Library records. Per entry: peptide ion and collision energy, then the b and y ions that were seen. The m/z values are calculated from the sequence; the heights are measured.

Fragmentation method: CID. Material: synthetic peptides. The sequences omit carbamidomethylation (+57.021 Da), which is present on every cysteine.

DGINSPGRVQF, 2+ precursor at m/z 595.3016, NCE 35
173.0557 = 2 <b2>, 286.1397 = 123 <b3>, 294.1448 = 91 <y2>, 352.1979 = 43 <y6²⁺>, 393.2133 = 95 <y3>, 395.7140 = 6 <y7²⁺>, 399.1987 = 8 <b8²⁺>, 400.1827 = 100 <b4>, 448.7329 = 43 <b9²⁺>, 452.7354 = 133 <y8²⁺>,
487.2147 = 276 <b5>, 509.2774 = 52 <y9²⁺>, 512.7621 = 999 <b10²⁺>, 537.7881 = 34 <y10²⁺>, 549.3143 = 29 <y4>, 584.2675 = 22 <b6>, 606.3358 = 36 <y5>, 641.2889 = 11 <b7>, 703.3886 = 762 <y6>, 790.4206 = 312 <y7>,
797.3900 = 233 <b8>, 896.4584 = 291 <b9>, 904.4636 = 322 <y8>, 1017.5476 = 2 <y9>, 1024.5171 = 69 <b10>, 1074.5691 = 1 <y10>

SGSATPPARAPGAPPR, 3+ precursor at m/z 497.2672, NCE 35
145.0608 = 2 <b2>, 175.1190 = 2 <y1>, 185.1159 = 1 <y3²⁺>, 220.6344 = 1 <y4²⁺>, 232.0928 = 8 <b3>, 249.1452 = 1 <y5²⁺>, 272.1717 = 1 <y2>, 297.6715 = 16 <y6²⁺>, 303.1299 = 17 <b4>, 333.1901 = 3 <y7²⁺>,
369.2245 = 13 <y3>, 404.1776 = 133 <b5>, 411.2407 = 7 <y8²⁺>, 413.2143 = 3 <b9²⁺>, 440.2616 = 10 <y4>, 448.7329 = 22 <b10²⁺>, 495.2856 = 8 <y10²⁺>, 497.2592 = 1 <b11²⁺>, 497.2831 = 1 <y5>, 501.2303 = 1 <b6>,
525.7700 = 1 <b12²⁺>, 543.8120 = 999 <y11²⁺>, 561.2885 = 5 <b13²⁺>, 594.3358 = 128 <y6>, 598.2831 = 1 <b7>, 629.8544 = 38 <y13²⁺>, 658.3413 = 1 <b15²⁺>, 665.3729 = 5 <y7>, 669.3203 = 1 <b8>, 673.3704 = 12 <y14²⁺>,
701.8811 = 2 <y15²⁺>, 821.4741 = 1 <y8>, 825.4213 = 1 <b9>, 896.4584 = 2 <b10>, 989.5639 = 1 <y10>, 1121.5698 = 1 <b13>

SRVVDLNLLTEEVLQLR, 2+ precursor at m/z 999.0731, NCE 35
288.2030 = 7 <y2>, 343.2088 = 18 <b3>, 416.2616 = 21 <y3>, 442.2773 = 38 <b4>, 449.2613 = 3 <b8²⁺>, 494.2771 = 6 <y8²⁺>, 529.3456 = 29 <y4>, 550.8192 = 2 <y9²⁺>, 556.3271 = 7 <b10²⁺>, 557.3042 = 681 <b5>,
607.3611 = 2 <y10²⁺>, 628.4141 = 128 <y5>, 664.3826 = 1 <y11²⁺>, 670.3882 = 32 <b6>, 685.3698 = 19 <b12²⁺>, 720.9247 = 6 <y12²⁺>, 734.9039 = 5 <b13²⁺>, 757.4567 = 121 <y6>, 778.4381 = 4 <y13²⁺>, 784.4312 = 51 <b7>,
791.4460 = 4 <b14²⁺>, 855.4753 = 15 <b15²⁺>, 877.5065 = 5 <y15²⁺>, 886.4993 = 50 <y7>, 897.5153 = 57 <b8>, 912.0173 = 8 <b16²⁺>, 955.5571 = 19 <y16²⁺>, 987.5469 = 94 <y8>, 1010.5993 = 61 <b9>, 1100.6310 = 117 <y9>,
1111.6470 = 32 <b10>, 1213.7151 = 94 <y10>, 1240.6896 = 105 <b11>, 1327.7579 = 115 <y11>, 1369.7322 = 155 <b12>, 1440.8420 = 999 <y12>, 1468.8005 = 51 <b13>, 1555.8690 = 79 <y13>, 1581.8846 = 46 <b14>, 1654.9374 = 35 <y14>,
1709.9432 = 44 <b15>, 1754.0059 = 43 <y15>, 1823.0273 = 41 <b16>

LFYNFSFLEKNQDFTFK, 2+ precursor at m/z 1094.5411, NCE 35
395.2289 = 152 <y3>, 424.2231 = 31 <b3>, 514.2640 = 3 <y8²⁺>, 538.2660 = 75 <b4>, 542.2973 = 731 <y4>, 635.3273 = 13 <y10²⁺>, 657.3243 = 270 <y5>, 685.3344 = 185 <b5>, 702.3533 = 25 <b11²⁺>, 752.3776 = 76 <y12²⁺>,
766.3826 = 19 <b12²⁺>, 772.3665 = 87 <b6>, 785.3828 = 185 <y6>, 825.9117 = 113 <y13²⁺>, 882.9332 = 432 <y14²⁺>, 899.4258 = 860 <y7>, 919.4349 = 121 <b7>, 1021.4883 = 76 <b16²⁺>, 1027.5208 = 999 <y8>, 1032.5189 = 156 <b8>,
1156.5634 = 869 <y9>, 1161.5615 = 195 <b9>, 1269.6473 = 810 <y10>, 1289.6565 = 94 <b10>, 1403.6995 = 115 <b11>, 1416.7158 = 589 <y11>, 1503.7478 = 854 <y12>, 1531.7579 = 123 <b12>, 1646.7849 = 678 <b13>, 1650.8163 = 213 <y13>,
1764.8591 = 93 <y14>, 1793.8534 = 86 <b14>, 1894.9010 = 78 <b15>, 1927.9225 = 38 <y15>

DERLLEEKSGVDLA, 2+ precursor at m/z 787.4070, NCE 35
245.0768 = 5 <b2>, 318.1660 = 8 <y3>, 345.1951 = 2 <y7²⁺>, 401.1779 = 48 <b3>, 417.2344 = 3 <y4>, 443.2193 = 10 <b7²⁺>, 474.2376 = 13 <y9²⁺>, 474.2558 = 13 <y5>, 507.2667 = 21 <b8²⁺>, 514.2620 = 46 <b4>,
550.7828 = 33 <b9²⁺>, 561.2878 = 33 <y6>, 579.2935 = 19 <b10²⁺>, 587.3217 = 36 <y11²⁺>, 627.3461 = 244 <b5>, 628.8277 = 158 <b11²⁺>, 665.3723 = 87 <y12²⁺>, 686.3412 = 603 <b12²⁺>, 689.3828 = 73 <y7>, 729.8936 = 999 <y13²⁺>,
742.8832 = 338 <b13²⁺>, 756.3887 = 330 <b6>, 818.4254 = 94 <y8>, 885.4312 = 261 <b7>, 947.4680 = 30 <y9>, 1013.5262 = 212 <b8>, 1060.5521 = 22 <y10>, 1100.5582 = 44 <b9>, 1157.5797 = 19 <b10>, 1173.6361 = 23 <y11>,
1256.6481 = 37 <b11>, 1329.7373 = 3 <y12>, 1371.6750 = 10 <b12>

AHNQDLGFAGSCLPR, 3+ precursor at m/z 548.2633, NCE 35
175.1190 = 18 <y1>, 209.1033 = 16 <b2>, 226.1060 = 18 <b4²⁺>, 272.1717 = 271 <y2>, 273.1469 = 57 <y4²⁺>, 316.6629 = 52 <y5²⁺>, 323.1462 = 10 <b3>, 340.1616 = 30 <b6²⁺>, 345.1736 = 133 <y6²⁺>, 368.6723 = 38 <b7²⁺>,
380.6922 = 228 <y7²⁺>, 385.2558 = 146 <y3>, 442.2065 = 560 <b8²⁺>, 451.2048 = 43 <b4>, 454.2263 = 231 <y8²⁺>, 477.7250 = 999 <b9²⁺>, 482.7371 = 81 <y9²⁺>, 506.2358 = 300 <b10²⁺>, 539.2791 = 915 <y10²⁺>, 545.2864 = 4 <y4>,
566.2318 = 30 <b5>, 629.7671 = 127 <b12²⁺>, 632.3185 = 224 <y5>, 660.8219 = 12 <y12²⁺>, 679.3158 = 104 <b6>, 686.3091 = 601 <b13²⁺>, 689.3399 = 978 <y6>, 717.8433 = 50 <y13²⁺>, 734.8355 = 67 <b14²⁺>, 736.3373 = 162 <b7>,
760.3770 = 222 <y7>, 786.3728 = 7 <y14²⁺>, 883.4057 = 214 <b8>, 907.4454 = 12 <y8>, 954.4428 = 98 <b9>, 964.4669 = 17 <y9>, 1011.4643 = 26 <b10>, 1077.5510 = 1 <y10>, 1098.4963 = 8 <b11>, 1258.5270 = 1 <b12>

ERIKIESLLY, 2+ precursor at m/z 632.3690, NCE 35
182.0812 = 22 <y1>, 286.1510 = 86 <b2>, 295.1652 = 293 <y2>, 320.7107 = 46 <b5²⁺>, 385.2320 = 64 <b6²⁺>, 399.2350 = 91 <b3>, 408.2493 = 23 <y3>, 428.7480 = 94 <b7²⁺>, 433.2551 = 135 <y7²⁺>, 485.2900 = 422 <b8²⁺>,
489.7971 = 20 <y8²⁺>, 495.2813 = 27 <y4>, 527.3300 = 248 <b4>, 541.8320 = 999 <b9²⁺>, 567.8477 = 399 <y9²⁺>, 640.4141 = 257 <b5>, 737.4080 = 37 <y6>, 769.4567 = 450 <b6>, 856.4887 = 108 <b7>, 865.5029 = 24 <y7>,
969.5728 = 546 <b8>, 978.5870 = 55 <y8>, 1082.6569 = 76 <b9>

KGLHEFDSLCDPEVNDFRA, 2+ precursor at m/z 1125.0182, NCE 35
393.2245 = 117 <y3>, 436.2667 = 16 <b4>, 508.2514 = 8 <y4>, 514.2640 = 1 <b9²⁺>, 565.3093 = 29 <b5>, 594.2793 = 1 <b10²⁺>, 622.2944 = 25 <y5>, 668.3035 = 1 <y11²⁺>, 700.3192 = 7 <b12²⁺>, 712.3777 = 22 <b6>,
721.3628 = 55 <y6>, 769.3330 = 1 <y13²⁺>, 814.3747 = 3 <b14²⁺>, 827.4046 = 163 <b7>, 850.4053 = 6 <y7>, 871.3961 = 4 <b15²⁺>, 907.3885 = 2 <y15²⁺>, 914.4366 = 18 <b8>, 947.4581 = 999 <y8>, 975.9180 = 51 <y16²⁺>,
1002.4438 = 5 <b17²⁺>, 1027.5208 = 58 <b9>, 1032.4600 = 21 <y17²⁺>, 1060.9707 = 91 <y18²⁺>, 1062.4851 = 65 <y9>, 1080.4944 = 46 <b18²⁺>, 1187.5514 = 35 <b10>, 1222.5157 = 49 <y10>, 1302.5784 = 651 <b11>, 1335.5997 = 20 <y11>,
1399.6311 = 3 <b12>, 1422.6318 = 158 <y12>, 1528.6737 = 21 <b13>, 1537.6587 = 34 <y13>, 1627.7421 = 21 <b14>, 1684.7272 = 38 <y14>, 1741.7850 = 6 <b15>, 1813.7698 = 19 <y15>, 1856.8120 = 83 <b16>, 1950.8286 = 3 <y16>